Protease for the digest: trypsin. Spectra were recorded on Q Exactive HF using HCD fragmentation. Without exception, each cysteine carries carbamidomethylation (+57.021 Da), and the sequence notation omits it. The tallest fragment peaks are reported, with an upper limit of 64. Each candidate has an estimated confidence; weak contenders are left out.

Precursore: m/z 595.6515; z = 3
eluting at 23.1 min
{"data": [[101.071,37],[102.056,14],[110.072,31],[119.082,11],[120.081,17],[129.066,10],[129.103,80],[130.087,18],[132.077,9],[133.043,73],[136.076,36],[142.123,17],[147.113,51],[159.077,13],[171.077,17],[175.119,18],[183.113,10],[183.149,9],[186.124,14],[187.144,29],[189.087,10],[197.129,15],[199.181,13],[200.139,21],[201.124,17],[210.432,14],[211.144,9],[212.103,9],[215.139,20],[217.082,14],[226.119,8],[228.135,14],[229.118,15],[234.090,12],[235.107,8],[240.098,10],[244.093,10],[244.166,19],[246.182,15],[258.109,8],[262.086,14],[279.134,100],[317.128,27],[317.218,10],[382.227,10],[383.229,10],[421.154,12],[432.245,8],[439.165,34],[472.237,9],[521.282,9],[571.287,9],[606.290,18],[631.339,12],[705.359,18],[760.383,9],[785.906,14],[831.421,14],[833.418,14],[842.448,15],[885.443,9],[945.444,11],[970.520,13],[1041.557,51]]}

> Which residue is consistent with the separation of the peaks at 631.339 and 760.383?
Delta = 129.044; match: glutamate (E) (residue mass 129.043).

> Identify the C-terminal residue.
Lysine, written K.

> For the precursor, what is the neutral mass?
1783.933 Da, obtained as 3 × (m/z − 1.00728).

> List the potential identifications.
LTSEQGKPLAEAQGEVK, probability 99%

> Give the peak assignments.
147.113,y1
246.182,y2
432.245,y4
631.339,y6
760.383,y7
831.421,y8
1041.557,y10
521.282,y10(2+)
785.906,y15(2+)
215.139,b2
129.103,y1-18
130.087,y1-17
197.129,b2-18
187.144,a2
101.071,Q immonium
102.056,E immonium

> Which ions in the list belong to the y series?
y1, y2, y4, y6, y7, y8, y10 and y15.

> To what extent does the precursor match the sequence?
Theoretical m/z 595.6511; mass error +0.6 ppm.

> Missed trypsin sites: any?
Count: 0.

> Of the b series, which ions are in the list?
b2.